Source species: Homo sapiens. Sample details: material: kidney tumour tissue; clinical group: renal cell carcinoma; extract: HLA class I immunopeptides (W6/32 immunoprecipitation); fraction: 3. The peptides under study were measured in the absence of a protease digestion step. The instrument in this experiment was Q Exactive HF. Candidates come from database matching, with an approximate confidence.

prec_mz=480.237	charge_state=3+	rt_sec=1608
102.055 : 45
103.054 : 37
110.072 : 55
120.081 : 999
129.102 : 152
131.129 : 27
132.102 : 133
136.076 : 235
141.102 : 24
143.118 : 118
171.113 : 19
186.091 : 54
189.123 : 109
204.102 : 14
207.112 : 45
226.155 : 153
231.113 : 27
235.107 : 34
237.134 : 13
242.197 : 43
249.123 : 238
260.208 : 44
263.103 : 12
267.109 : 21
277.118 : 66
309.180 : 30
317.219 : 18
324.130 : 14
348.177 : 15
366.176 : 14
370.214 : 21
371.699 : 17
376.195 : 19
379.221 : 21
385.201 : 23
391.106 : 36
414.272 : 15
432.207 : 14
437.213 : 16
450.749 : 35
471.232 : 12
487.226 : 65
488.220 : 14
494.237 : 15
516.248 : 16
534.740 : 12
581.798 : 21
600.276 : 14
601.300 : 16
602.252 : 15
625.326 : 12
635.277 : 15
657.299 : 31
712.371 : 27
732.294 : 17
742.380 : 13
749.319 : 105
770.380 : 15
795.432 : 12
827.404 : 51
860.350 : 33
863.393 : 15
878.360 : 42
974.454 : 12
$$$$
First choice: FEFDTRDNPKGL
Confidence: 0.99
Elemental formula: C64H95N17O21
Calculated monoisotopic mass: 1437.6888 Da
Matched intensity: 54%
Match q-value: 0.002
Protein match: WD repeat domain phosphoinositide-interacting protein 4 (WDR45, Q9Y484)
Residues: 136-147
Organism: Homo sapiens
Order taken from the database: F1-E2, F3-D4, T5-N8
Ions assigned: 102.055 (imm. E), 120.081 (imm. F), 132.102 (y1), 171.113 (y2-H2O), 189.123 (y2), 226.155 (internal PK), 235.107 (internal FD-CO), 249.123 (a2), 263.103 (internal FD), 277.118 (b2), 317.219 (y3), 414.272 (y4), 450.749 (y8++), 487.226 (internal TRDN), 581.798 (y10++), 625.326 (y6-H2O)